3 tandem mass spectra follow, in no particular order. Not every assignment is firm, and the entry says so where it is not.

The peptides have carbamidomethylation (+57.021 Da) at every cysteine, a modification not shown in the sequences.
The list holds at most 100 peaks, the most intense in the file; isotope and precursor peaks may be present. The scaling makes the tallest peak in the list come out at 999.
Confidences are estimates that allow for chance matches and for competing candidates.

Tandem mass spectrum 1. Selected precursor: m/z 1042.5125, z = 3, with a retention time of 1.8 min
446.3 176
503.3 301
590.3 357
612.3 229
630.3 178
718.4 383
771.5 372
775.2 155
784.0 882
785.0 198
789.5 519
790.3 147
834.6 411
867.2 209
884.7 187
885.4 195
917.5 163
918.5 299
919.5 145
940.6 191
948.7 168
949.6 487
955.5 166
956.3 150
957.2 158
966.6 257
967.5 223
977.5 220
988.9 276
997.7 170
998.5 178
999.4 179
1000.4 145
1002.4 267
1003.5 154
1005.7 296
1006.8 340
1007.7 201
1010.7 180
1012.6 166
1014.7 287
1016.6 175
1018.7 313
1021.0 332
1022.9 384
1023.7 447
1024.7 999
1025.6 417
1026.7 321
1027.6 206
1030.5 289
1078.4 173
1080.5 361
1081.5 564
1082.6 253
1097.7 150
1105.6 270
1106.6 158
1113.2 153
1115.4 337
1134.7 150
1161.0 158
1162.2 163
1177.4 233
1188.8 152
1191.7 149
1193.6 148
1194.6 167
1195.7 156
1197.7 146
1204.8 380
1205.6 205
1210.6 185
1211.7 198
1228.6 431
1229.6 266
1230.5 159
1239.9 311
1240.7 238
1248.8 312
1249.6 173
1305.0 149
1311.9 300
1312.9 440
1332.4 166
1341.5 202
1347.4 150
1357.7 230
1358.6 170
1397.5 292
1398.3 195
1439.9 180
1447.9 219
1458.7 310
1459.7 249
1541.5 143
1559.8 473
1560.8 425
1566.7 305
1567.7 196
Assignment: ELGSNEPFQLLETTPQFIYQ[Deamidated]AQSGLTGR
Assignment confidence: 0.80
Other contenders: ELGSNEPFQLLETTPQ[Deamidated]FIYQAQSGLTGR 0.15
Fragment ions, taking the likeliest candidate: 446.3 (y4), 503.3 (y5), 590.3 (y6), 612.3 (b6-H2O), 630.3 (b6), 718.4 (y7), 771.5 (b14-H2O(2+)), 784.0 (y14(2+)), 789.5 (y8), 790.3 (y8 13C), 834.6 (y15(2+)), 885.4 (y16(2+)), 918.5 (y9), 919.5 (y9 13C), 949.6 (y17(2+)), 966.6 (b17(2+)), 1002.4 (b9), 1003.5 (b9 13C), 1022.9 (b18(2+)), 1081.5 (y10), 1082.6 (y10 13C), 1194.6 (y11), 1195.7 (y11 13C), 1204.8 (b21(2+)), 1210.6 (b11-H2O), 1228.6 (b11), 1229.6 (b11 13C), 1248.8 (y22(2+)), 1311.9 (b23(2+)), 1341.5 (y12), 1357.7 (b12), 1358.6 (b12 13C), 1397.5 (b25(2+)), 1447.9 (b26(2+)), 1458.7 (b13), 1459.7 (b13 13C), 1559.8 (b14), 1560.8 (b14 13C), 1566.7 (y14), 1567.7 (y14 13C)

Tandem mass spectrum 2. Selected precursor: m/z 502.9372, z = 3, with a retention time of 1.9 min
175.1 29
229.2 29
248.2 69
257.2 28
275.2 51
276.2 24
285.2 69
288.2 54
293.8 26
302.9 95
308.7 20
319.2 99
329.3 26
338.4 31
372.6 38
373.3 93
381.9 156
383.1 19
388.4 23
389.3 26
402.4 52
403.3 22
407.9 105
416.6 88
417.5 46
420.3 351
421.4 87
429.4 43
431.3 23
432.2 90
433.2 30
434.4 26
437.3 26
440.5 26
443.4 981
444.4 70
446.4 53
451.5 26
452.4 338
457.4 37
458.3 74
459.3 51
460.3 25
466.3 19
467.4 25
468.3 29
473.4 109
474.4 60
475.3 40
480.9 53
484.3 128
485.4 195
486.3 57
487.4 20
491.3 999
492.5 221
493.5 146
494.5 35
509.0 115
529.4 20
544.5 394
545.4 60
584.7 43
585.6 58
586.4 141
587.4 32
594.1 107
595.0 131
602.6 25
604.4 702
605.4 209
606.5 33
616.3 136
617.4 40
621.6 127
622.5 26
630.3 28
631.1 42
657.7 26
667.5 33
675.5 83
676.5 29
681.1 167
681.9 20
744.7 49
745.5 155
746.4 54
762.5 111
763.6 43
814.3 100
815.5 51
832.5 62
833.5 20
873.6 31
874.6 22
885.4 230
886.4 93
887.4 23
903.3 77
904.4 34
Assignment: [Acetyl]-IFEALESALATATK
Assignment confidence: 0.65
Other contenders: none of these 0.35
Fragment ions: 248.2 (y2), 275.2 (a2), 285.2 (b2-H2O), 302.9 (y6(2+)), 319.2 (y3), 381.9 (y8(2+)), 407.9 (b7-H2O(2+)), 416.6 (b7(2+)), 420.3 (y4), 421.4 (y4 13C), 432.2 (b3), 433.2 (b3 13C), 443.4 (b8-H2O(2+)), 452.4 (b8(2+)), 473.4 (y5-H2O), 485.4 (b4-H2O), 486.3 (b4-H2O 13C), 491.3 (y5), 492.5 (y5 13C), 509.0 (b9(2+)), 544.5 (b10(2+)), 595.0 (b11(2+)), 604.4 (y6), 605.4 (y6 13C), 616.3 (b5), 617.4 (b5 13C), 621.6 (b12-H2O(2+)), 675.5 (y7), 681.1 (b13(2+)), 745.5 (b6), 746.4 (b6 13C), 762.5 (y8), 763.6 (y8 13C), 832.5 (b7), 833.5 (b7 13C)

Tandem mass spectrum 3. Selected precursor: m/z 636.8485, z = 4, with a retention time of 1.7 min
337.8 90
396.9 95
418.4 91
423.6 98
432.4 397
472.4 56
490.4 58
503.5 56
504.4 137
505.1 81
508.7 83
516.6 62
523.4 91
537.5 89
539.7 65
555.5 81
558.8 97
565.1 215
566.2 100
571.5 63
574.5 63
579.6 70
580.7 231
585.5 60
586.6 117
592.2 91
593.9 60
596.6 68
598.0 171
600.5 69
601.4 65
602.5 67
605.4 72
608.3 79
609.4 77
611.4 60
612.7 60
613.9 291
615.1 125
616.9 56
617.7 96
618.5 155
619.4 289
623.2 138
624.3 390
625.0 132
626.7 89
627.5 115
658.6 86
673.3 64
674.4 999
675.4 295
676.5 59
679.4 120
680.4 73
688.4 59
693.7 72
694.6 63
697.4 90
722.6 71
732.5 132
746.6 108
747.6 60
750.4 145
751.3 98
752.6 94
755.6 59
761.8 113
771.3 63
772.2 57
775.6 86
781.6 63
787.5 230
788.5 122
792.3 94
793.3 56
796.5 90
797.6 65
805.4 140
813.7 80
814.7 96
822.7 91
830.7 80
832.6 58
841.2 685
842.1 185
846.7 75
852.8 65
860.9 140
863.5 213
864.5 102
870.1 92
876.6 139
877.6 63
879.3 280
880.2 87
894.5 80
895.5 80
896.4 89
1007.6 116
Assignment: QHNDAILAPLIEAGVTLLPNTSGAK with an M+1 precursor
Assignment confidence: 0.98
Other contenders: none
Fragment ions: 396.9 (b7(2+)), 432.4 (b8(2+)), 537.5 (b10(2+)), 579.6 (y12(2+)), 658.6 (b12(2+)), 674.4 (y7), 675.4 (y7 13C), 679.4 (b6 or y14(2+)), 722.6 (b14(2+)), 787.5 (y8), 788.5 (y8 13C), 822.7 (b16(2+)), 841.2 (y17(2+)), 863.5 (b8), 864.5 (b8 13C), 876.6 (y18(2+)), 879.3 (b17(2+))

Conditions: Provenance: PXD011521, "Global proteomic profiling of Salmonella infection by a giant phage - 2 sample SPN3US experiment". Peptides were generated by digestion with trypsin. Data were collected on LTQ Orbitrap Velos. Fragment masses are of low resolution, good to about 0.5 m/z.